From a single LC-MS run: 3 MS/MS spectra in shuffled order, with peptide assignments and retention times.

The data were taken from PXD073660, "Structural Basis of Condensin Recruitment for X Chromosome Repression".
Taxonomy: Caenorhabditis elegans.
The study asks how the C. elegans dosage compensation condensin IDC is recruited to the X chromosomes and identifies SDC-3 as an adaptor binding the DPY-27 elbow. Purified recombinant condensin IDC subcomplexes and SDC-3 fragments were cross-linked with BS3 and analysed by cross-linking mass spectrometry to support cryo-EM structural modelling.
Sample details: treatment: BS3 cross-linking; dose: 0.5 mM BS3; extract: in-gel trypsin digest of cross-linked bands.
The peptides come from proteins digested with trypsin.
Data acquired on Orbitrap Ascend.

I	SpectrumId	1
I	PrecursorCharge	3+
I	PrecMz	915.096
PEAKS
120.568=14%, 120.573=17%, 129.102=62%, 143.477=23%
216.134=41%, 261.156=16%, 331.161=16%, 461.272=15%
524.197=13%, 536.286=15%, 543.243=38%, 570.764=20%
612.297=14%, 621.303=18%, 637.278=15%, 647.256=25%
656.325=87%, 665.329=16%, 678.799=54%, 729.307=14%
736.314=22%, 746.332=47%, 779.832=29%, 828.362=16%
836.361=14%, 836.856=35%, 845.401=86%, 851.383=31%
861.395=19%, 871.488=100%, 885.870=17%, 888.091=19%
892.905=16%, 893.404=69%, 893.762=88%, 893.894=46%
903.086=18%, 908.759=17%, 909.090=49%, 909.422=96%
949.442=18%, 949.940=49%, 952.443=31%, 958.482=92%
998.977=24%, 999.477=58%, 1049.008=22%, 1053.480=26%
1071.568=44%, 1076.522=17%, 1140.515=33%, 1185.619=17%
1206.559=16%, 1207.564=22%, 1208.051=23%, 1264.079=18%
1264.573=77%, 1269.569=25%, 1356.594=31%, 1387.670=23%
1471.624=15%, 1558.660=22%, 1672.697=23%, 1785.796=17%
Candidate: SKDSNDVVILNSN[Deamidated]SESTTGEENKM[Oxidation]K [90%]
Labelled peaks: y4 at 536.286, y5 at 665.329, y7 at 851.383, y8 at 952.443, y9 at 1053.480, y10 at 1140.515, y10++ at 570.764, y11 at 1269.569, y12 at 1356.594, y12++ at 678.799, y13 at 1471.624, y13++ at 736.314, y14 at 1558.660, y14++ at 779.832, y15 at 1672.697, y15++ at 836.856, y16 at 1785.796, y16++ at 893.404, y17++ at 949.940, y18++ at 999.477, y19++ at 1049.008, y23++ at 1264.573, b2 at 216.134, b3 at 331.161, b6 at 647.256, b7 at 746.332, b8 at 845.401, b9 at 958.482, b10 at 1071.568, b11 at 1185.619, b13 at 1387.670, y1-H2O at 129.102, y10-CH4SO at 1076.522, y16-CH4SO++ at 861.395, b7-NH3 at 729.307, p-CH4SO+++ at 893.762, p-H2O+++ at 909.090, p-NH3+++ at 909.422
Elution time: 28.6 minutes

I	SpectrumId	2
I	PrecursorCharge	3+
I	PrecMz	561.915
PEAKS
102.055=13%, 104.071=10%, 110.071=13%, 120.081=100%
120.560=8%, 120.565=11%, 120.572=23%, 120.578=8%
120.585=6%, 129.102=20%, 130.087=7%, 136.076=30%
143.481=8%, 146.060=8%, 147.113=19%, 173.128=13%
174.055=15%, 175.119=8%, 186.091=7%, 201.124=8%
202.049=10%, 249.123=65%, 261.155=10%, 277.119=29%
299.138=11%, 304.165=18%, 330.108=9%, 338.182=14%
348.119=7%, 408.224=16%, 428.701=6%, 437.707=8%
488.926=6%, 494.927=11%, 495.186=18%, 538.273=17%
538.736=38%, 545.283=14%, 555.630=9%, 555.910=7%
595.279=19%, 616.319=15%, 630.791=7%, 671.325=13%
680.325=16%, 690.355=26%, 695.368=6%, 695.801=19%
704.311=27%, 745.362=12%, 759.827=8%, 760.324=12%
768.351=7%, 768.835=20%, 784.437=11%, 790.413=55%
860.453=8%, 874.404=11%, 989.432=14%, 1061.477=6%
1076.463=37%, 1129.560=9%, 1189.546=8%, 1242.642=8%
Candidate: FEW[Dioxidation]LSDEEAHFNK [90%]
Labelled peaks: y1 at 147.113, y2 at 261.155, y3 at 408.224, y4 at 545.283, y5 at 616.319, y6 at 745.362, y7 at 874.404, y7++ at 437.707, y8 at 989.432, y9 at 1076.463, y9++ at 538.736, y10 at 1189.546, y10++ at 595.279, y11++ at 704.311, y12++ at 768.835, b2 at 277.119, b3 at 495.186, y1-H2O at 129.102, y1-NH3 at 130.087, y7-H2O++ at 428.701, y11-NH3++ at 695.801, y12-H2O++ at 759.827, a2 at 249.123, p-H2O+++ at 555.910, int(LS-CO) at 173.128, int(LS) at 201.124, int(EW[Dioxidation]-H2O) at 330.108, int(EW[Dioxidation]) at 348.119, immonium E at 102.055, immonium H at 110.071, immonium F at 120.081, y12-H2O++ M+1 at 760.324
Elution time: 44.3 minutes

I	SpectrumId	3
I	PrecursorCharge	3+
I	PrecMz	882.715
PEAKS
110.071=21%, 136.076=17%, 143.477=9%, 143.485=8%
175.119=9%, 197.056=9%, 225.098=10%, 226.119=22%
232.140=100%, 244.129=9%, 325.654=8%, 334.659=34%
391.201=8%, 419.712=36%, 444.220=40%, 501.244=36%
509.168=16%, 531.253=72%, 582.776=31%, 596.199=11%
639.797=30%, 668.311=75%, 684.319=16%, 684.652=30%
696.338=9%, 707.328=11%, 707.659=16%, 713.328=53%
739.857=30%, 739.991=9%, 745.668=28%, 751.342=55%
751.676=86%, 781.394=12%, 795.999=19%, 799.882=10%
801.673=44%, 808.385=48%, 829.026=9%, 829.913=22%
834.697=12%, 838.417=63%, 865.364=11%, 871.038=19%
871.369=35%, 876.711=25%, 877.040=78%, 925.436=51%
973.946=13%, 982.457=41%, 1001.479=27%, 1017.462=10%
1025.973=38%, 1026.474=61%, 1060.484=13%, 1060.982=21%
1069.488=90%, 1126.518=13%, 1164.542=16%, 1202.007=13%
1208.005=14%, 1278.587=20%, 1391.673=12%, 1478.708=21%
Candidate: GSVC[Trioxidation]NSSNSFHSLNYYGIHSPDGR [90%]
Labelled peaks: y1 at 175.119, y2 at 232.140, y4 at 444.220, y5 at 531.253, y6 at 668.311, y6++ at 334.659, y7 at 781.394, y7++ at 391.201, y8 at 838.417, y8++ at 419.712, y9 at 1001.479, y9++ at 501.244, y10 at 1164.542, y10++ at 582.776, y11 at 1278.587, y11++ at 639.797, y12 at 1391.673, y12++ at 696.338, y13 at 1478.708, y13++ at 739.857, y14++ at 808.385, y16++ at 925.436, y17++ at 982.457, y18++ at 1025.973, y19++ at 1069.488, y20++ at 1126.518, y21++ at 1202.007, y21+++ at 801.673, y22+++ at 834.697, b3 at 244.129, b5 at 509.168, b6 at 596.199, b22++ at 1208.005, y6-H2O++ at 325.654, y17-NH3++ at 973.946, y18-NH3++ at 1017.462, y19-H2O++ at 1060.484, y19-NH3++ at 1060.982, b3-H2O at 226.119, p-H2O+++ at 876.711, p-NH3+++ at 877.040, int(HS) at 225.098, immonium H at 110.071, immonium Y at 136.076, y18++ M+1 at 1026.474
Elution time: 46.1 minutes